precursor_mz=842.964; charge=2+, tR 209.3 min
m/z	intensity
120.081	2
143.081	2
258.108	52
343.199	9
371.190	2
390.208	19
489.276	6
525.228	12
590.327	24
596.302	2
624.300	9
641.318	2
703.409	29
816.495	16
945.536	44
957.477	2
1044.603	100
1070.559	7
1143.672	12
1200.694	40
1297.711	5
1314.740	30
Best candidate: AADLNGVVEILTVTNR
How sure: secure, 99%
Intensity explained: 97%
Cleavages seen: 12 of 15
Protein: Alginate biosynthesis protein AlgA (PP_1776, Q88M00)
Location: 45-60
Protein's organism: Pseudomonas putida
Measured neutral mass: 1683.913 Da
Peak annotations: {"y9+": 1044.603, "b3+": 258.108, "y8+": 945.536, "y11+": 1200.694, "y12+": 1314.740, "y6+": 703.409, "y5+": 590.327, "y3+": 390.208, "y7+": 816.495, "y10+": 1143.672, "b6-NH3+": 525.228, "a4+": 343.199, "b7-NH3+": 624.300, "y4+": 489.276, "y12-NH3+": 1297.711, "b2+": 143.081, "b4+": 371.190, "b7+": 641.318}

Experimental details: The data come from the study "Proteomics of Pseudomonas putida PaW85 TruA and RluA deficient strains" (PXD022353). Origin (species): Pseudomonas putida KT2440. Sample conditions: strain: PaW85 (KT2440 isogenic); material: whole cells; genotype: wild type; medium: M9 glucose + casamino acids; time: mid-log phase. Cleavage enzyme: trypsin. Note that the instrument was LTQ Orbitrap XL.